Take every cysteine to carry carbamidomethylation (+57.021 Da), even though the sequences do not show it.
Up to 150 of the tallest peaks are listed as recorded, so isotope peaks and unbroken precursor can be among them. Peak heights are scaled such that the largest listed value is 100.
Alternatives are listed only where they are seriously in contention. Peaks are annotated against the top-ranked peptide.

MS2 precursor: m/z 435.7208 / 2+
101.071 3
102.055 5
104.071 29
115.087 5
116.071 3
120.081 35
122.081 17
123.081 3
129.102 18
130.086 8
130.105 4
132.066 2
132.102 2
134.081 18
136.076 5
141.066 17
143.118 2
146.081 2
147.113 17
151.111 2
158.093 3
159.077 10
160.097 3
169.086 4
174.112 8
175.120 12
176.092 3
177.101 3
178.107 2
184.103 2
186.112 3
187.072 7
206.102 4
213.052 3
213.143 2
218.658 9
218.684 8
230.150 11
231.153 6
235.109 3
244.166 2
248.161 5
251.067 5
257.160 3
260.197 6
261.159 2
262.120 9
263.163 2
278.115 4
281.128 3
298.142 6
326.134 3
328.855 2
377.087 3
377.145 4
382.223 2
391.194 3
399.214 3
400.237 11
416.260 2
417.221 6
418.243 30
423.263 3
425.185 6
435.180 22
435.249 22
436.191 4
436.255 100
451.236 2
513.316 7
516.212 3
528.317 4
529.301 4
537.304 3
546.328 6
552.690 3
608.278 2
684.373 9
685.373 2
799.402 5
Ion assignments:
mz,ion
147.113,y1
260.197,y2
423.263,y3
537.304,y4
684.373,y5
799.402,y6
187.072,b2
129.102,y1-H2O
130.086,y1-NH3
391.194,y6-H2O²⁺
159.077,a2
377.145,DFN internal
425.185,FNY internal
120.081,imm. F
136.076,imm. Y
130.105,y1-H2O M+1
685.373,y5 M+1
Matches:
* ADFNYIK (prob. 99%)
Mods: none; Calculated mass: 869.4283 Da; Precursor error: -1.5 ppm; Matched intensity: 23%; Cleavages seen: 6 of 6; Source protein: Serine/threonine-protein kinase SMG1 (SMG1, Q96Q15); Protein positions: 1226-1232; Species: Homo sapiens

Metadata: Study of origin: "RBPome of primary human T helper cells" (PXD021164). Sample origin: Homo sapiens. Sample conditions: material: induced regulatory CD4+ T cells; treatment: UV crosslinking; extract: oligo-dT RNA interactome capture eluate, RNase treated. The protein sample was treated with trypsin for digestion. How were the spectra acquired? On Q Exactive HF, using HCD.